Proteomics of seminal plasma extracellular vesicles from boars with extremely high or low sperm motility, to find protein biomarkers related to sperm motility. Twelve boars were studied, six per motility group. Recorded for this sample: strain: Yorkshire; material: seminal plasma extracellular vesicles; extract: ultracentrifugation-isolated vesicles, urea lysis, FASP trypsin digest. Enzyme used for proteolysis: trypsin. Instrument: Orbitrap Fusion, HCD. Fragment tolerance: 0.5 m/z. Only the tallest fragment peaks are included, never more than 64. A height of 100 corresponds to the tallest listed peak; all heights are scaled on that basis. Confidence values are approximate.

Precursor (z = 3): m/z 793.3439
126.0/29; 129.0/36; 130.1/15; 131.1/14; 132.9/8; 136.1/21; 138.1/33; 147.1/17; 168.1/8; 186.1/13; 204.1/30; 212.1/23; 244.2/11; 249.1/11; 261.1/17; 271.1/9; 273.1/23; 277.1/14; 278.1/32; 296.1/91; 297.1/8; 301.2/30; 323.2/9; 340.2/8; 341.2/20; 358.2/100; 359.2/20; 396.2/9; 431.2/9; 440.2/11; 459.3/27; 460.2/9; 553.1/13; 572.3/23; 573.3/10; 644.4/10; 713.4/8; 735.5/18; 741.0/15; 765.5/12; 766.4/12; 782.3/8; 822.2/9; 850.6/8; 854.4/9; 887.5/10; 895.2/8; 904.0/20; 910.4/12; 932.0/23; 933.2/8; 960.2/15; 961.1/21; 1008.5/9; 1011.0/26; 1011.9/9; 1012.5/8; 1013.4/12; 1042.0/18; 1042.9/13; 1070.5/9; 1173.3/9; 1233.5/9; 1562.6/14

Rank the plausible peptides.
SAHYLYIC[+57.0215]HYC[+57.0215]HEGNDPNK
Confidence: very strong, 99%
Alternative assignments: none

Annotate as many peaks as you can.
* 358.2 = y3
* 296.1 = b3
* 129.0 = y1-H2O
* 278.1 = b3-H2O
* 459.3 = b4
* 1011.0 = b16++
* 572.3 = b5
* 136.1 = immonium Y
* 359.2 = y3 13C
* 341.2 = y3-NH3
* 904.0 = y14++
* 1042.0 = y16++
* 261.1 = y2
* 147.1 = y1
* 910.4 = y8
* 244.2 = y2-NH3
* 644.4 = y6
* 887.5 = b14-H2O++
* 460.2 = b4 13C
* 1008.5 = b8
* 431.2 = a4 or b10-H2O+++
* 1070.5 = y9
* 1233.5 = y10
* 822.2 = y13++
* 340.2 = y3-H2O

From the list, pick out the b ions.
b3, b4, b5, b8 and b16.

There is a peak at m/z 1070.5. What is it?
m/z: 1070.5 | Ion: y9 | Description: the last 9 residues (CHEGNDPNK), charge 1+

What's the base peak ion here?
m/z 358.2, ion y3, the last 3 residues (PNK), charge 1+.